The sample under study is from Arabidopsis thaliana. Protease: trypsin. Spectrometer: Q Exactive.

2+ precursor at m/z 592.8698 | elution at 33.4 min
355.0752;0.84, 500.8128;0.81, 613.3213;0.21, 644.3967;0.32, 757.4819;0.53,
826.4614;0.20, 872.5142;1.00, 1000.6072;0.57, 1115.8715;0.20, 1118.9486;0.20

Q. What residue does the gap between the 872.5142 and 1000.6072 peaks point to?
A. The step is 128.0930; lysine (K) has residue mass 128.0950 and matches it.

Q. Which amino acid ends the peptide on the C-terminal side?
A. Lysine, i.e. K.

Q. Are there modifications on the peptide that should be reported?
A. No, there is none to report.

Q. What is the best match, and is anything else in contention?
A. ALKDLGLDVIK [99%]

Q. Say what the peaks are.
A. 500.8128 y9^2+; 644.3967 y6; 757.4819 y7; 826.4614 b8; 872.5142 y8; 1000.6072 y9

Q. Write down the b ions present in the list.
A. b8.

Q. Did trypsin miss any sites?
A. The sequence shows 1: after K3.